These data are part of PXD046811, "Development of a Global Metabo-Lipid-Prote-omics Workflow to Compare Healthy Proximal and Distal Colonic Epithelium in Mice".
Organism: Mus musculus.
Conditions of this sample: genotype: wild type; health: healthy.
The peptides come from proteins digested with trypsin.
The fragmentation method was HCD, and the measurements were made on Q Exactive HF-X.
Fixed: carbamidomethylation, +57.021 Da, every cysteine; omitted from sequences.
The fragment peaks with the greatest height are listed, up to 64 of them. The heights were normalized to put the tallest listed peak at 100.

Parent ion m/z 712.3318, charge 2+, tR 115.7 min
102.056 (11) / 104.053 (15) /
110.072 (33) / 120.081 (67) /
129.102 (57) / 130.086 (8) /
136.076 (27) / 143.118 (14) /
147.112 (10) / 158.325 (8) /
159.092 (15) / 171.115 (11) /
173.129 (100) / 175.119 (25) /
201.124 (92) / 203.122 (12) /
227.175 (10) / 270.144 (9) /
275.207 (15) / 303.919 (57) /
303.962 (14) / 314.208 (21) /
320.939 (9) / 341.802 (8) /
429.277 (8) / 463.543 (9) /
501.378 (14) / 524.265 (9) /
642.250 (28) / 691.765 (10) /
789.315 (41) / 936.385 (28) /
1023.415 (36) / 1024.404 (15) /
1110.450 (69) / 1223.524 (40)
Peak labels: 175.119 [y1]; 642.250 [y4]; 789.315 [y5]; 936.385 [y6]; 1023.415 [y7]; 1110.450 [y8]; 1223.524 [y9]; 201.124 [b2]; 314.208 [b3]; 173.129 [a2]; 227.175 [internal-IL]; 120.081 [imm(F)]
Ranked matches:
- SILSSFFCCFR 99%
Precursor mass error: +4.6 ppm
Bonds covered: 7 of 10
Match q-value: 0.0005
Species: Mus musculus
Order not shown by the fragments: S1-I2, C8-F10